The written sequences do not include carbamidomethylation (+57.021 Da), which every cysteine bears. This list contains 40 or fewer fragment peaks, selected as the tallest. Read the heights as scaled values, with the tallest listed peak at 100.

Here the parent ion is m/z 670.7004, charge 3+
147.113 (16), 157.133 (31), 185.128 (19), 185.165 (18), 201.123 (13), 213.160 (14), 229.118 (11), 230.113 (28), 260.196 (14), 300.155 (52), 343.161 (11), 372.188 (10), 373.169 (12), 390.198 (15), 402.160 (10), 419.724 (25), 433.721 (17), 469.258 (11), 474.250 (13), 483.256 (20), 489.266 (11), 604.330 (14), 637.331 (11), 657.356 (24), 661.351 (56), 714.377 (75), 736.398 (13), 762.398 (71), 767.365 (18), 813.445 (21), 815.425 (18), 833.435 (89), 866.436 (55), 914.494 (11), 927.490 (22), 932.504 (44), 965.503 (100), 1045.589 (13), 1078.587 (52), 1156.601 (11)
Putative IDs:
#1 TQTLEHGVVIVATGSQEIK [99%]
Calculated monoisotopic mass: 2009.0793 Da; Precursor error: +0.0 ppm; Cleavages seen: 11 of 18
Fragment ions: y1+ at 147.113, int VI-CO at 185.165, int VI at 213.160, b2+ at 230.113, y2+ at 260.196, int GSQE at 402.160, b8++ at 433.721, b9-H2O++ at 474.250, b9++ at 483.256, y5+ at 604.330, y6+ at 661.351, y7+ at 762.398, b7+ at 767.365, y8-H2O+ at 815.425, y8+ at 833.435, b8+ at 866.436, y9-H2O+ at 914.494, y9+ at 932.504, b9+ at 965.503, y10+ at 1045.589, b10+ at 1078.587

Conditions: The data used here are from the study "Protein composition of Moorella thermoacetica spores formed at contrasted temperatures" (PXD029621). organism=Moorella thermoacetica ATCC 39073. Sample conditions: strain: ATCC 39073; material: spores; treatment: sporulation at 55 °C; medium: meat liver agar; extract: total spore protein extract. Digestion: trypsin. Fragment spectra were generated by HCD and measured on Exactive Plus.